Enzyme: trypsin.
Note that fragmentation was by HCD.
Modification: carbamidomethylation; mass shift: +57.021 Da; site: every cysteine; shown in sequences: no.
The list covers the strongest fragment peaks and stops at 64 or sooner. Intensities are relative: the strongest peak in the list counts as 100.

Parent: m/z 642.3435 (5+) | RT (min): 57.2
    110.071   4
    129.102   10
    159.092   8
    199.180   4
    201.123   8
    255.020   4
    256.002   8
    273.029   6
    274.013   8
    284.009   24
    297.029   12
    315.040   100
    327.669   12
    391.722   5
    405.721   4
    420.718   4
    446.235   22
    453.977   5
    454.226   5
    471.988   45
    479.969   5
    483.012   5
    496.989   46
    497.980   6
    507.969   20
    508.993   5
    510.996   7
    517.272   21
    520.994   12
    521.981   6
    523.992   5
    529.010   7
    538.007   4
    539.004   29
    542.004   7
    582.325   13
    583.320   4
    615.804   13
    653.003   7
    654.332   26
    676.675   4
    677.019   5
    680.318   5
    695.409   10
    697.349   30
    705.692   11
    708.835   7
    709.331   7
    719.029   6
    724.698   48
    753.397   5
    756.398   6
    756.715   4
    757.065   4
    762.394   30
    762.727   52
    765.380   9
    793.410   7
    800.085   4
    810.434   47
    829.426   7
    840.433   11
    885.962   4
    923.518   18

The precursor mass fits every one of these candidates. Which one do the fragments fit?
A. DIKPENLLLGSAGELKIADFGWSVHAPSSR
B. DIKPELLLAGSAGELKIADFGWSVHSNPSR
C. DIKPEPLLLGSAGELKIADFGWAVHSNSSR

A. Count the b and y ions that match: 22 for A, 2 for B and 0 for C.

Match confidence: almost certain
Matched peaks:
  110.07 immonium H
  159.09 immonium W
  201.12 a2
  327.67 y6++
  405.72 b7++
  420.72 y8++
  446.24 y4
  454.23 internal PENL
  517.27 y5
  615.80 y11++
  653.00 y18+++
  654.33 y6
  676.68 y19+++
  680.32 b6-NH3
  697.35 b6
  705.69 y20+++
  708.84 y13++
  709.33 y13++ M+1
  724.70 y21+++
  753.40 y7
  762.39 y22+++
  762.73 y22+++ M+1
  765.38 y14++
  793.41 b7-NH3
  800.09 y23+++
  810.43 b7
  829.43 y15++
  840.43 y8
  885.96 y16++
  923.52 b8